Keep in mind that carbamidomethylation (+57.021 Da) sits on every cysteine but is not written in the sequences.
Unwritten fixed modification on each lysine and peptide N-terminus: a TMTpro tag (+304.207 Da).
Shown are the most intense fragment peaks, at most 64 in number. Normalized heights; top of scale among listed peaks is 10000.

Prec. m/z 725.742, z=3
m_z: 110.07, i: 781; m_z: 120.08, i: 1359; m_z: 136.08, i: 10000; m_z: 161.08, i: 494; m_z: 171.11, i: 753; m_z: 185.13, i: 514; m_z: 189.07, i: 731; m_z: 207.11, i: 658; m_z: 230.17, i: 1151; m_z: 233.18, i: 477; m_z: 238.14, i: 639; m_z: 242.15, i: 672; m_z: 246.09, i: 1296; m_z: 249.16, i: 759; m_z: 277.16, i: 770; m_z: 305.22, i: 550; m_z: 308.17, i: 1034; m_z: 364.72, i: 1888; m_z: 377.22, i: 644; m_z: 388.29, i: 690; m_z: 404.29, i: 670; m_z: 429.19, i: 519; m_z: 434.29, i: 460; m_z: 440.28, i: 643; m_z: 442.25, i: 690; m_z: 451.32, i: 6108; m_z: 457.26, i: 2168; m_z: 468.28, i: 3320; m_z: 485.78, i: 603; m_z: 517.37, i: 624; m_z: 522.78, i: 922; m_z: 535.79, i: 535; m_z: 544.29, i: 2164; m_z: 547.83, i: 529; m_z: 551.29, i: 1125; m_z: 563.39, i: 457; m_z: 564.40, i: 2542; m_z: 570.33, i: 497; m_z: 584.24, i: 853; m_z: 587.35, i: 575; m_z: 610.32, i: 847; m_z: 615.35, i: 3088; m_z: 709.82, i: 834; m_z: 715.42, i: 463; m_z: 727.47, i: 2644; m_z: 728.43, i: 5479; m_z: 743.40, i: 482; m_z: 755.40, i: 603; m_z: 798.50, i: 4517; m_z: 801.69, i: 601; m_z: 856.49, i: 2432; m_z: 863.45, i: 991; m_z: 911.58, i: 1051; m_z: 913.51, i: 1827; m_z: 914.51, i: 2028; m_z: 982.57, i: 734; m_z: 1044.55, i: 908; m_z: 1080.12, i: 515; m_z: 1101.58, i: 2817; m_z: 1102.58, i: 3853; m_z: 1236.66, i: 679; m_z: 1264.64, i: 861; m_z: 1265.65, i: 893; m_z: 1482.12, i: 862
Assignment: YFLQGMGYIAYLK [confident]
Calculated mass: 2174.2095 Da
Explained intensity: 68%
Cleavages seen: 12 of 12
Protein match: Protein NDRG4 (NDRG4, Q9ULP0)
Explained peaks:
m_z: 110.07, i: 781, ann: n/a; m_z: 120.08, i: 1359, ann: F immonium; m_z: 136.08, i: 10000, ann: Y immonium; m_z: 161.08, i: 494, ann: internal GM-CO; m_z: 171.11, i: 753, ann: n/a; m_z: 185.13, i: 514, ann: internal IA; m_z: 189.07, i: 731, ann: internal GM; m_z: 207.11, i: 658, ann: n/a; m_z: 230.17, i: 1151, ann: n/a; m_z: 233.18, i: 477, ann: n/a; m_z: 238.14, i: 639, ann: n/a; m_z: 242.15, i: 672, ann: internal LQ; m_z: 246.09, i: 1296, ann: internal GMG; m_z: 249.16, i: 759, ann: internal YI-CO; m_z: 277.16, i: 770, ann: internal YI; m_z: 305.22, i: 550, ann: n/a; m_z: 308.17, i: 1034, ann: n/a; m_z: 364.72, i: 1888, ann: n/a; m_z: 377.22, i: 644, ann: n/a; m_z: 388.29, i: 690, ann: n/a; m_z: 404.29, i: 670, ann: n/a; m_z: 429.19, i: 519, ann: n/a; m_z: 434.29, i: 460, ann: y1-NH3+; m_z: 440.28, i: 643, ann: a1+; m_z: 442.25, i: 690, ann: n/a; m_z: 451.32, i: 6108, ann: y1+; m_z: 457.26, i: 2168, ann: n/a; m_z: 468.28, i: 3320, ann: b1+; m_z: 485.78, i: 603, ann: n/a; m_z: 517.37, i: 624, ann: n/a; m_z: 522.78, i: 922, ann: n/a; m_z: 535.79, i: 535, ann: n/a; m_z: 544.29, i: 2164, ann: n/a; m_z: 547.83, i: 529, ann: n/a; m_z: 551.29, i: 1125, ann: n/a; m_z: 563.39, i: 457, ann: n/a; m_z: 564.40, i: 2542, ann: y2+; m_z: 570.33, i: 497, ann: n/a; m_z: 584.24, i: 853, ann: n/a; m_z: 587.35, i: 575, ann: a2+; m_z: 610.32, i: 847, ann: n/a; m_z: 615.35, i: 3088, ann: b2+; m_z: 709.82, i: 834, ann: n/a; m_z: 715.42, i: 463, ann: n/a; m_z: 727.47, i: 2644, ann: y3+; m_z: 728.43, i: 5479, ann: b3+; m_z: 743.40, i: 482, ann: n/a; m_z: 755.40, i: 603, ann: n/a; m_z: 798.50, i: 4517, ann: y4+; m_z: 801.69, i: 601, ann: n/a; m_z: 856.49, i: 2432, ann: b4+; m_z: 863.45, i: 991, ann: n/a; m_z: 911.58, i: 1051, ann: y5+; m_z: 913.51, i: 1827, ann: b5+; m_z: 914.51, i: 2028, ann: b5+ isotope; m_z: 982.57, i: 734, ann: n/a; m_z: 1044.55, i: 908, ann: b6+; m_z: 1080.12, i: 515, ann: n/a; m_z: 1101.58, i: 2817, ann: b7+; m_z: 1102.58, i: 3853, ann: b7+ isotope; m_z: 1236.66, i: 679, ann: n/a; m_z: 1264.64, i: 861, ann: b8+; m_z: 1265.65, i: 893, ann: b8+ isotope; m_z: 1482.12, i: 862, ann: n/a

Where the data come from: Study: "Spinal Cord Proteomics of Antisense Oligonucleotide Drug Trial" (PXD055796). Organism: Homo sapiens. Conditions of this sample: run type: fraction series; material: spinal cord tissue; extract: high-pH reversed-phase peptide fraction; fraction: 54. Proteolytic enzyme: trypsin. These are HCD spectra acquired on Orbitrap Astral.